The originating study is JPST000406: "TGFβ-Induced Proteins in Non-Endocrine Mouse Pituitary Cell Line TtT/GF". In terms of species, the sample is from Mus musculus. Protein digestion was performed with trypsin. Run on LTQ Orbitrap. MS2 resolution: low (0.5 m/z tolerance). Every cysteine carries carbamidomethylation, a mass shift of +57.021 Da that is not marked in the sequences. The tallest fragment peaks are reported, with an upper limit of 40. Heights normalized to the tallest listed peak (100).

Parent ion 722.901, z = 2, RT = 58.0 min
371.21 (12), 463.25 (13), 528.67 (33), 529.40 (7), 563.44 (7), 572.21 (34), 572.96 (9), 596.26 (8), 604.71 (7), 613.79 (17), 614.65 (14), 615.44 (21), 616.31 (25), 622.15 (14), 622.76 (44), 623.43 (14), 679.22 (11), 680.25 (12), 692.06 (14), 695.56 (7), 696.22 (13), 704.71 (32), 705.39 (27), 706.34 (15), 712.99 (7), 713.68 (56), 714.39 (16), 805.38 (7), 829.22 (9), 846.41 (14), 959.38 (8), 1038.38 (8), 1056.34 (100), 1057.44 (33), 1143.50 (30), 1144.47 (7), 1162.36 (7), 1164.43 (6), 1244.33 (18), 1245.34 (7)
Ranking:
- SLTSPLDDTEVK[Label:13C(6)]K[Label:13C(6)] 0.99
PTMs: a heavy SILAC label on K12 and a heavy SILAC label on K13
Formula: C49[13C]12H105N15O24
Explained intensity: 66%
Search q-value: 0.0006
Protein match: Vesicle-associated membrane protein-associated protein B (Vapb, Q9QY76)
Position in protein: 156-168
Organism: Mus musculus
Observed mass: 1443.787 Da
Explained peaks: b4-H2O at 371.21; y9++ at 528.67; y10-H2O++ at 563.44; y10++ at 572.21; y11-H2O++ at 613.79; y5 at 616.31; y11++ at 622.76; y12++ at 679.22; b7-H2O at 696.22; prec-H2O++ at 713.68; b8 at 829.22; y7 at 846.41; y8 at 959.38; y9-H2O at 1038.38; y9 at 1056.34; y9 isotope at 1057.44; y10 at 1143.50; y10 isotope at 1144.47; y11 at 1244.33; y11 isotope at 1245.34